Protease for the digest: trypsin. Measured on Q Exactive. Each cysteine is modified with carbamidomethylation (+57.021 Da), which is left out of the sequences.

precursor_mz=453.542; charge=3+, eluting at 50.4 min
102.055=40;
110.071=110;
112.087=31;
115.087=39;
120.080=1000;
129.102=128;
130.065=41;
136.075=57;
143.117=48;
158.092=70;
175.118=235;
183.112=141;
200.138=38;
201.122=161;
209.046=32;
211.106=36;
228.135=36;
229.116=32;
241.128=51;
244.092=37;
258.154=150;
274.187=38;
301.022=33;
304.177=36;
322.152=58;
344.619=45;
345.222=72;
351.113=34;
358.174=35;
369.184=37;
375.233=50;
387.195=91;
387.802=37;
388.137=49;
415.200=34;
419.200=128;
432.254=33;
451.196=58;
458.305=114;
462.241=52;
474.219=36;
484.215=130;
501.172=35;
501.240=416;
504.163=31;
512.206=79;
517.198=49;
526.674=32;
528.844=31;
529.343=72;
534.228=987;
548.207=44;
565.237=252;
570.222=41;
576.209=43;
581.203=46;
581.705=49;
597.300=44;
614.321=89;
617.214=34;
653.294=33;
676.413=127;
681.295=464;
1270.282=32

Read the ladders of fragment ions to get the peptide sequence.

For precursor m/z 453.542 and charge 3+: neutral mass 1357.604 Da.

y series, C-terminal residue first, counted from water plus a proton (19.018):
y1 175.118: +156.100 = R
y2 322.152: +147.034 = M(+15.99)
y3 451.196: +129.044 = E
y4 565.237: +114.041 = N
Last y ion to whole peptide (MH+): 793.37 = a gap of unknown composition

Beginning at a proton (1.007), read the b ions from the N-terminus:
b2 304.177: +303.170 = possibly F + R (order not shown)
b3 419.200: +115.023 = D
b4 534.228: +115.028 = D
b5 681.295: +147.067 = F

Given the precursor mass, the b ion at 681.295 and the y ion at 565.237 break bonds that are 113.09 apart: L/I

Sequence with mass gaps: <303.170>DDFLNEM(ox)R. L stands for leucine or isoleucine, which have the same mass.

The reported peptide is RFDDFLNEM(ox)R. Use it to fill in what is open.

303.170 Da is RF, whose residues add up to 303.170.
Total: 1357.608 Da calculated, 1357.604 Da from the precursor.

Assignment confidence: 99%
Fragment matches: 102.055 is imm. E, 112.087 is imm. R-NH3, 120.080 is imm. F, 158.092 is y1-NH3, 175.118 is y1, 200.138 is int(LN-CO), 228.135 is int(LN), 244.092 is int(NE), 258.154 is y2-CH4SO, 304.177 is b2, 322.152 is y2, 387.195 is y3-CH4SO, 419.200 is b3, 451.196 is y3, 501.240 is y4-CH4SO, 517.198 is b4-NH3, 534.228 is b4, 548.207 is y4-NH3, 565.237 is y4, 614.321 is y5-CH4SO, 681.295 is b5